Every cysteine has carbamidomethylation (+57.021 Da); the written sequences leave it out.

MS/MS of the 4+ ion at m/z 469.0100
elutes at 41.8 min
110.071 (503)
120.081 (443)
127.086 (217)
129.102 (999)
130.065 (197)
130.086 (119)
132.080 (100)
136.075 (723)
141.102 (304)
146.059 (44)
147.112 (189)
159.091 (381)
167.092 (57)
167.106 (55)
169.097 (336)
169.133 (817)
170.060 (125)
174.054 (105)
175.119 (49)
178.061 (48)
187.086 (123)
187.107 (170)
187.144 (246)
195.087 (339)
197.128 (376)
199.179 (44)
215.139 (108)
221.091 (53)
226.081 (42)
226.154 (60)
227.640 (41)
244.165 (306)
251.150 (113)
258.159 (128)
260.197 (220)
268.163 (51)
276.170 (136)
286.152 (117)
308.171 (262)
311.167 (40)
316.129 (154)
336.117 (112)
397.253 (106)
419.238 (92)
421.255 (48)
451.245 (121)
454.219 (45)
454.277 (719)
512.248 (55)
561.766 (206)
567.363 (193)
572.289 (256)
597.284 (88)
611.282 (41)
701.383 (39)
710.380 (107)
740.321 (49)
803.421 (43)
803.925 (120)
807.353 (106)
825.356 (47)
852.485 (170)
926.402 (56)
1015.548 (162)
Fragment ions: {"y1": 147.112, "y2": 260.197, "y3": 397.253, "y4": 454.277, "y4 2+": 227.640, "y5": 567.363, "y8": 852.485, "y9": 1015.548, "y13 2+": 803.421, "y15 4+": 451.245, "b2": 169.097, "b3": 268.163, "b10 2+": 597.284, "b12 2+": 710.380, "y1-H2O": 129.102, "y1-NH3": 130.086, "y12-H2O 2+": 701.383, "a2": 141.102, "int GH-CO": 167.092, "int PV-CO": 169.133, "int GH": 195.087, "int PV": 197.128, "int YG": 221.091, "int HL": 251.150, "int VW-CO": 258.159, "int FK": 276.170, "int VW": 286.152, "int LGH": 308.171, "int WE": 316.129, "int YGD": 336.117, "int LLGH": 421.255, "int PVWE": 512.248, "imm. H": 110.071, "imm. F": 120.081, "imm. Y": 136.075, "imm. W": 159.091}
Peptide matches:
1. APVWEFKYGDLLGHLK (0.90)
Formula: C91H133N21O22
Explained intensity: 74%
Bonds covered: 11 of 15
Protein match: Bis(monoacylglycero)phosphate synthase CLN5 (CLN5, O75503)
Observed mass: 1872.011 Da

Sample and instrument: Source organism: Homo sapiens. The sample: material: urine; clinical group: healthy; extract: protein fraction (ultrafiltration retentate, digested); fraction: fraction 7-9; method: LC-MS/MS, Q Exactive. Dissociation method: HCD.